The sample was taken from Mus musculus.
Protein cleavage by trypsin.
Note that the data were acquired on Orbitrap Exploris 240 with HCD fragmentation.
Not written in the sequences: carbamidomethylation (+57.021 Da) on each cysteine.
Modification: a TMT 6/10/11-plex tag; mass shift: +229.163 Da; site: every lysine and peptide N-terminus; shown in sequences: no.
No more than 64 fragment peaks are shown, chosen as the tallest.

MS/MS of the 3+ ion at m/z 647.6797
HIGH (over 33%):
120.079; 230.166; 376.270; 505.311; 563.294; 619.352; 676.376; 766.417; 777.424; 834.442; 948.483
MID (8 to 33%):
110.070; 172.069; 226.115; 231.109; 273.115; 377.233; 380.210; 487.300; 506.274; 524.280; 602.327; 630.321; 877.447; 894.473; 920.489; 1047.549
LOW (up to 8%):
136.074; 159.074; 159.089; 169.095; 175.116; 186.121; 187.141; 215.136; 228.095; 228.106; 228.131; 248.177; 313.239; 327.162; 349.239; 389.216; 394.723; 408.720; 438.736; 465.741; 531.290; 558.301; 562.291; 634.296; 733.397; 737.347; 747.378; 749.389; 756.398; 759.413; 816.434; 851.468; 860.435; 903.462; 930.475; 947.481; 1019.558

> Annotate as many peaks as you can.
376.270 y1 +K; 505.311 y2 +E; 619.352 y3 +N; 766.417 y4 +F; 894.473 y5 +Q; 377.233 b1 +F; 506.274 b2 +E; 563.294 b3 +G; 676.376 b4 +L; 777.424 b5 +T; 834.442 b6 +G; 948.483 b7 +N; 1047.549 b8 +V; 487.300 y2-18; 602.327 y3-17; 749.389 y4-17; 877.447 y5-17; 438.736 y5-18^2+; 759.413 b5-18; 816.434 b6-18; 930.475 b7-18; 349.239 a1; 920.489 a7; 1019.558 a8; 159.074 internal TG; 172.069 internal GN; 187.141 internal LT-28; 215.136 internal LT; 228.131 internal VQ; 273.115 internal TGN; 120.079 imm F; 230.166 cleaved tag

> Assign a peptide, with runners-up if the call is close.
{"FEGLTGNVQFNEK": "confident, 99%"}

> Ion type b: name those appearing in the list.
b1, b2, b3, b4, b5, b6, b7 and b8.

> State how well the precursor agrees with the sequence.
The computed m/z is 647.6876; the error is therefore -12.2 ppm.